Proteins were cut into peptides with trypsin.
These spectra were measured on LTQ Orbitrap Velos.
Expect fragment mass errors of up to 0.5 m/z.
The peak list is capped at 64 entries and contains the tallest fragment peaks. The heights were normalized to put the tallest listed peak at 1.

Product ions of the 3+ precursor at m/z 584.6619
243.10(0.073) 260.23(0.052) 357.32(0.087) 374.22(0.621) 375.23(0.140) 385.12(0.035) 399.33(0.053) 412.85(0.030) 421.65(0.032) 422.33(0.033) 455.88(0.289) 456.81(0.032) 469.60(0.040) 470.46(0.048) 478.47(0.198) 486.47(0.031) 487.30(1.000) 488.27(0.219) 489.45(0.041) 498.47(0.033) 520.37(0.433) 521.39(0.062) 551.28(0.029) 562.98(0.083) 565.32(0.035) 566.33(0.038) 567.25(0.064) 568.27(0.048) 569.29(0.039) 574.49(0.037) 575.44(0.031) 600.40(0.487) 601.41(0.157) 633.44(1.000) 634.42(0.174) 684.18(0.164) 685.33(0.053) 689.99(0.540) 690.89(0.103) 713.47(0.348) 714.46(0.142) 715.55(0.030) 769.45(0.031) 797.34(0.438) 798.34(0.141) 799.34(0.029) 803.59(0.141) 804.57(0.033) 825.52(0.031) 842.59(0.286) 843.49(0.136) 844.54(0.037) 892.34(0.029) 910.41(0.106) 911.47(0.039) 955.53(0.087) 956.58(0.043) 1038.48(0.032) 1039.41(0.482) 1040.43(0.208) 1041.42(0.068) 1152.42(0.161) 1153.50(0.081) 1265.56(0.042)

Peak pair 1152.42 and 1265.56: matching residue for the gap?
A gap of 113.14 fits leucine or isoleucine (L/I), residue mass 113.08.

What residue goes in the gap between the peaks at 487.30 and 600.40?
Difference 113.10, in line with leucine or isoleucine (L/I) (residue mass 113.08).

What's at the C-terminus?
The residue is lysine (K).

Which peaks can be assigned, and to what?
| m/z | ion |
|---|---|
| 487.30 | b4 |
| 633.44 | y11 2+ |
| 689.99 | y12 2+ |
| 600.40 | b5 |
| 797.34 | y7 |
| 488.27 | b4 isotope |
| 478.47 | b8 2+ |
| 1152.42 | y10 |
| 601.41 | b5 isotope |
| 798.34 | y7 isotope |
| 803.59 | b14 2+ |
| 955.53 | b8 |
| 1153.50 | y10 isotope |
| 243.10 | b2-NH3 |
| 399.33 | y7 2+ |
| 260.23 | b2 |
| 956.58 | b8 isotope |
| 1265.56 | y11 |

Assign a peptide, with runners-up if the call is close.
MKLNIRAQSAQNLHK (confidence 0.90)

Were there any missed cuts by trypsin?
2, located after K2 and R6.

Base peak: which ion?
The ion b4 accounts for m/z 487.30: the first 4 residues (MKLN), charge 1+.